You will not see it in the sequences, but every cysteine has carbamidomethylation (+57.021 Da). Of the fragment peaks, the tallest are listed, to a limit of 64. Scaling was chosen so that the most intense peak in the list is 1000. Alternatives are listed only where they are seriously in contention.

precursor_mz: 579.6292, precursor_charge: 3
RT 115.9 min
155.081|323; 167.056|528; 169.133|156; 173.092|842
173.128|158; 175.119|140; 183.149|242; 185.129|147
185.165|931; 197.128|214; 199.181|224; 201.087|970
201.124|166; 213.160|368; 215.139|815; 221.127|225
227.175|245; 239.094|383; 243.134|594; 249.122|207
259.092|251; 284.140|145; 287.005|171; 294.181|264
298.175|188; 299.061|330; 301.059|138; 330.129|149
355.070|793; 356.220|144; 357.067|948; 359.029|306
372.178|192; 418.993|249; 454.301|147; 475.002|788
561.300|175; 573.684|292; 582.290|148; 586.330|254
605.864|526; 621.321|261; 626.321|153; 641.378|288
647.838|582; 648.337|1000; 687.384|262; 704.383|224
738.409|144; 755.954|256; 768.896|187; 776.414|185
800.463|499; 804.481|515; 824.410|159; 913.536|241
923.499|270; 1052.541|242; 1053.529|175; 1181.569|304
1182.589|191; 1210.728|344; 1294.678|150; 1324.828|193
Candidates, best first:
  AEEILEEFKPQEFK [0.99]
Modified residues: none
Elemental formula: C80H121N17O26
Monoisotopic mass: 1735.8669 Da
Precursor error: -0.6 ppm
Explained intensity: 27%
Cleavages seen: 8 of 13
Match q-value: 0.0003
Protein match: Methyltransferase type 11 domain-containing protein (aq_2139, O67896)
Protein's organism: Aquifex aeolicus
Neutral mass: 1735.866 Da
Stretches of unproven order: A1-E2, F8-K9, P10-E12, F13-K14
Peak assignments:
y2 +FK: 294.181
y5 +PQE: 648.337
y7 +FK: 923.499
y8 +E: 1052.541
y9 +E: 1181.569
y10 +L: 1294.678
y10^2: 647.838
y11^2 +I: 704.383
y12^2 +E: 768.896
b2 +AE: 201.087
b3 +E: 330.129
y9-H2O^2: 582.290
y13-H2O^2: 824.410
a2: 173.092
internal EIL: 356.220
internal EEI: 372.178

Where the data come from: The biological source of the sample is Aquifex aeolicus. Conditions of this sample: strain: VF5; material: cells; medium: SME mineral medium with H2/CO2 and thiosulfate; time: late exponential phase; extract: soluble fraction. The digesting enzyme was trypsin. The spectra come from Q Exactive, and fragmentation was by HCD.